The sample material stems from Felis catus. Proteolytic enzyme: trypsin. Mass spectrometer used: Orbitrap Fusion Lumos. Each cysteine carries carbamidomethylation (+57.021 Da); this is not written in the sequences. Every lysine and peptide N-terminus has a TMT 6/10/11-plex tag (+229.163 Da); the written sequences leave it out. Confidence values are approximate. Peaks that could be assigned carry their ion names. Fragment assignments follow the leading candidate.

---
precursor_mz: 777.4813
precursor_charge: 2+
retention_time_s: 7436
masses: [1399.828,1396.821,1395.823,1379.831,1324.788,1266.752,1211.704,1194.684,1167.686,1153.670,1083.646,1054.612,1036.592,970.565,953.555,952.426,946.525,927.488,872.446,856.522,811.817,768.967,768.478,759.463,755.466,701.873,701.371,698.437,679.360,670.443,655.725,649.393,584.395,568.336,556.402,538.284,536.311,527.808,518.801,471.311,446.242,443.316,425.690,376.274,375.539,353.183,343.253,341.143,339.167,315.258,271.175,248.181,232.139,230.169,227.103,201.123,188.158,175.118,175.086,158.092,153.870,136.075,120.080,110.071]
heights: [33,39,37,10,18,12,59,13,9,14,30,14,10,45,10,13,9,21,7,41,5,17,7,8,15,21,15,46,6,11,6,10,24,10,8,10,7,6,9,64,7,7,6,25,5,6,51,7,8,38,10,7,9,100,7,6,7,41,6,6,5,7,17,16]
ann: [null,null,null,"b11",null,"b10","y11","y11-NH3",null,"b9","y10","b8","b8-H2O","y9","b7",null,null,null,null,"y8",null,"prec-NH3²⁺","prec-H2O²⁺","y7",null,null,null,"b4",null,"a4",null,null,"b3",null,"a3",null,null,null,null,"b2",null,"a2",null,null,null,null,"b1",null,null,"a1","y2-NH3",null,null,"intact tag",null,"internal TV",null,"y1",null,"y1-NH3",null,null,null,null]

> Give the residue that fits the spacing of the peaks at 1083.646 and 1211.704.
Gap: 128.058 | Match: glutamine (Q) | Residue mass: 128.059

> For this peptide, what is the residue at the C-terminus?
That is arginine (R).

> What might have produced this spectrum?
IQINPTGTVLLR
Assignment confidence: confident, 99%

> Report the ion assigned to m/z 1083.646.
The ion y10 accounts for m/z 1083.646: the last 10 residues (INPTGTVLLR), charge 1+.

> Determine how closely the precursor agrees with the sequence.
m/z (calc) = 777.4825; error = -1.5 ppm.

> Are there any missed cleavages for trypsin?
None.

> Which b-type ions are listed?
b1, b2, b3, b4, b7, b8, b9, b10 and b11.